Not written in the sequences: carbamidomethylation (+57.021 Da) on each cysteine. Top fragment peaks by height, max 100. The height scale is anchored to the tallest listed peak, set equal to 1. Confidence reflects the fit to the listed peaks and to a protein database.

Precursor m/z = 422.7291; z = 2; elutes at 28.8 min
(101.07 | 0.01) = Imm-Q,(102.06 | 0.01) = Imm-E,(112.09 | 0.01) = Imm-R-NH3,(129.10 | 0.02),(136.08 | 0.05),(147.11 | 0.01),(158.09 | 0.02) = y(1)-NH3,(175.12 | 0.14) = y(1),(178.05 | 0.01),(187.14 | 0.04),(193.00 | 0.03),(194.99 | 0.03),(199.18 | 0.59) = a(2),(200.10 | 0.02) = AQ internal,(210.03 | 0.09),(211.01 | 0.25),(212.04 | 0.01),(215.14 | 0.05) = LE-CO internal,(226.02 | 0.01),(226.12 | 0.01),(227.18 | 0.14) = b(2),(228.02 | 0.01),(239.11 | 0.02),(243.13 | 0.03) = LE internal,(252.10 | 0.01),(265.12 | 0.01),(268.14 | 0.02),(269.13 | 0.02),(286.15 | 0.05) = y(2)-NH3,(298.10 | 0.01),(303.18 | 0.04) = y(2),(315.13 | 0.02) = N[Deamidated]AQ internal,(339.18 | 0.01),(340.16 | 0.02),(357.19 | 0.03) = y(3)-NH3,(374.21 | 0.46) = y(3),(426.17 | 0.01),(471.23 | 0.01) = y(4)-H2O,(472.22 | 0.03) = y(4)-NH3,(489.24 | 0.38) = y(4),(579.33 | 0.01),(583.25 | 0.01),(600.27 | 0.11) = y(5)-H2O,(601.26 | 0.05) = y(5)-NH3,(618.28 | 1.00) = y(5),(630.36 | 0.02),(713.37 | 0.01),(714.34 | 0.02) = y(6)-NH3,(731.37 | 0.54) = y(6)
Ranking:
- ILEN[Deamidated]AQR - 99%
Calculated monoisotopic mass: 843.4450 Da
Matched intensity: 83%
Bond coverage: 6 of 6
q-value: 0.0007
Organism: Homo sapiens
Order not shown by the fragments: none

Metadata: The protease here was trypsin. Fragmentation: HCD; instrument: Q Exactive.